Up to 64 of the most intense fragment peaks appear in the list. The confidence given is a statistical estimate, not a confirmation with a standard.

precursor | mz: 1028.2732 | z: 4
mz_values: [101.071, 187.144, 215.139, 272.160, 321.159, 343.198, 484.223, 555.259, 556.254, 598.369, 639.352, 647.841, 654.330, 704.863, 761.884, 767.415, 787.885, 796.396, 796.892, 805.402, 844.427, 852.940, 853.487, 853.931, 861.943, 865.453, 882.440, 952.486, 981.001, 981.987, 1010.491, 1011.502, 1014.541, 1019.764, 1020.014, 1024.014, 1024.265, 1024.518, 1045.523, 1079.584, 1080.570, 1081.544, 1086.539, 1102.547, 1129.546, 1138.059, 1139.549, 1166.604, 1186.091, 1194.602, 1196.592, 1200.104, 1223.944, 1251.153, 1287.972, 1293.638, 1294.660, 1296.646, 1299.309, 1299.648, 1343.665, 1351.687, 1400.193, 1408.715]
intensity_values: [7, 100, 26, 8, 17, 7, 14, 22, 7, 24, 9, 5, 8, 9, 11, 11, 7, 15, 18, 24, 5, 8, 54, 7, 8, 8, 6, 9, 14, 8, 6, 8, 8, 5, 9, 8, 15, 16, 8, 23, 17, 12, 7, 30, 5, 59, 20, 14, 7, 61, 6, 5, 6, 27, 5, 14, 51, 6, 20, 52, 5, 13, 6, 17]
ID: SGITQVVFHPEVNQDVAKASQQLRSEDMIQISGTVAAR, probability 0.60
Interpreted peaks: [(101.071, "imm(Q)"), (647.841, "b12²⁺"), (704.863, "b13²⁺"), (865.453, "y16-NH3²⁺"), (952.486, "b9-NH3"), (1024.014, "p-NH3⁴⁺"), (1024.265, "p-NH3⁴⁺+i"), (1024.518, "p-NH3⁴⁺+2i"), (1045.523, "y19²⁺"), (1294.660, "b12"), (1351.687, "y25²⁺"), (1400.193, "y26-NH3²⁺"), (1408.715, "b13")]

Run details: Species: Akkermansia muciniphila ATCC BAA-835. Sample conditions: strain: MucT (ATCC BAA-835); material: cells; medium: basal medium; treatment: vehicle control; time: 12 h. Proteins were proteolysed with trypsin. Spectra were acquired by HCD fragmentation; the instrument was Orbitrap Exploris 480.